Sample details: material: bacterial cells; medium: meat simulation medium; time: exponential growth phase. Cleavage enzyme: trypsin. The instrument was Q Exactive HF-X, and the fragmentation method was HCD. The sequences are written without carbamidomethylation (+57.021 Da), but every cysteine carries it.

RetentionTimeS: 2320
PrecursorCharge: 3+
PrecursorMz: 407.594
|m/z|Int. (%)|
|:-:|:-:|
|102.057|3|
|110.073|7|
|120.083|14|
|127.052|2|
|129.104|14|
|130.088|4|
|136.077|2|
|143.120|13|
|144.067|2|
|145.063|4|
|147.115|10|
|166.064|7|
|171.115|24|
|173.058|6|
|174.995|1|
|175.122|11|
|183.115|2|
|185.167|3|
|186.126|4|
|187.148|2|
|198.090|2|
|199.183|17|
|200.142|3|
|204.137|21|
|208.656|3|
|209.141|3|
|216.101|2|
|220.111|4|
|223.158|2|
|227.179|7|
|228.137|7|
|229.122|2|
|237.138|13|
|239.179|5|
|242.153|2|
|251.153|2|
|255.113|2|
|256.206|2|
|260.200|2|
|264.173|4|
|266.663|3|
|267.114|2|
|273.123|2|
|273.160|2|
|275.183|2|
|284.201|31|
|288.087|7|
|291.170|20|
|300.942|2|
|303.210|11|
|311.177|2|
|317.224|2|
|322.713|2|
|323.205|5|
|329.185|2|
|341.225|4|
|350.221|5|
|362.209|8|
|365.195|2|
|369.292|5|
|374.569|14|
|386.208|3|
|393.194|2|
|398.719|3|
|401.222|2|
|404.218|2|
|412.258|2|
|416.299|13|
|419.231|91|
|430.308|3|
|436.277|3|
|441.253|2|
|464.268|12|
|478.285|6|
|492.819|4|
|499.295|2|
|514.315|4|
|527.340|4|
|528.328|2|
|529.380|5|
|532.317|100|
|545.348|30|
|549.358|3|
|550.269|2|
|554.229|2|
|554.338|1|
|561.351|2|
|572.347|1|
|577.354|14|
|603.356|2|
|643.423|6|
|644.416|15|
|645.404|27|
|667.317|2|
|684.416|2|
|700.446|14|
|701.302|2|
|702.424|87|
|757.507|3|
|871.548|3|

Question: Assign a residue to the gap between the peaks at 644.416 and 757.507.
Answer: gap=113.091; residue=leucine or isoleucine (L/I); residue mass=113.084

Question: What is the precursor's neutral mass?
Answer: 1219.760 Da, from (m/z − 1.00728) × 3.

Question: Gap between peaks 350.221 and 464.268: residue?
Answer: A difference of 114.047 is observed; it matches asparagine (N), residue mass 114.043.

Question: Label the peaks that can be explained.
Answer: {"y1": 175.122, "y3": 416.299, "y3 2+": 208.656, "y4": 545.348, "y5": 644.416, "y5 2+": 322.713, "y6": 757.507, "y7": 871.548, "y7 2+": 436.277, "y8 2+": 492.819, "y9 2+": 561.351, "y9 3+": 374.569, "b2": 237.138, "b3": 350.221, "b4": 464.268, "b5": 577.354, "y3-NH3 2+": 200.142, "y4-H2O": 527.340, "y4-H2O 2+": 264.173, "a2": 209.141, "a5": 549.358, "immonium E": 102.057, "immonium H": 110.073}

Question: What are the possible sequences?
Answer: VHINIVEIKR
Conf.: 99%
Another precursor seems to contribute: IGIIGASGK (2+), giving y1 147.115, b2 171.115, y2 204.137, b3 284.201, y3 291.170, y4 362.209, y5 419.231, y6 532.317, y7 645.404, y8 702.424